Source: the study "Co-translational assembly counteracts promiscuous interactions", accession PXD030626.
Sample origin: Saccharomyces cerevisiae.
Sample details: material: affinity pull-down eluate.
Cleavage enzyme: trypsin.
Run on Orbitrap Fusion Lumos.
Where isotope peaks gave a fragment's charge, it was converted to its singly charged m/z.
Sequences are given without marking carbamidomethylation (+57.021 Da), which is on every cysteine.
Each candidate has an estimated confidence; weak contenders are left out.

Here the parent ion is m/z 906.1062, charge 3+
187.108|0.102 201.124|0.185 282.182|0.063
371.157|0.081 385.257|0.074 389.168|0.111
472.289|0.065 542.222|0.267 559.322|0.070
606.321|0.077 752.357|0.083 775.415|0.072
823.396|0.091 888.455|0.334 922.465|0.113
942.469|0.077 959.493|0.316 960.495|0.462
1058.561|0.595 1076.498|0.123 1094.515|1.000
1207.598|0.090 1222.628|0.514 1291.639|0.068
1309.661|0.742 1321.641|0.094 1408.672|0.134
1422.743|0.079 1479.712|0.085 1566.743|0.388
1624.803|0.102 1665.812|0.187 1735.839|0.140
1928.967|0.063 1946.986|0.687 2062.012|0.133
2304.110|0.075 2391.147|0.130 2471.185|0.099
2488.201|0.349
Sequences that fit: {"EVPSNQDPLAVSASNLPEFDRDSTK": 0.99}
PTMs: none
Chemical formula: C115H182N32O44
Precursor mass error: -0.7 ppm
Assignments:
606.321 → y5+
1094.515 → y9+
1207.598 → y10+
1321.641 → y11+
1408.672 → y12+
1479.712 → y13+
1566.743 → y14+
1665.812 → y15+
1946.986 → y18+
2062.012 → y19+
2304.110 → y21+
2391.147 → y22+
2488.201 → y23+
1076.498 → y9-H2O+
1928.967 → y18-H2O+
2471.185 → y23-NH3+
201.124 → a2+
187.108 → int. VS
282.182 → int. PLA
542.222 → int. PSNQD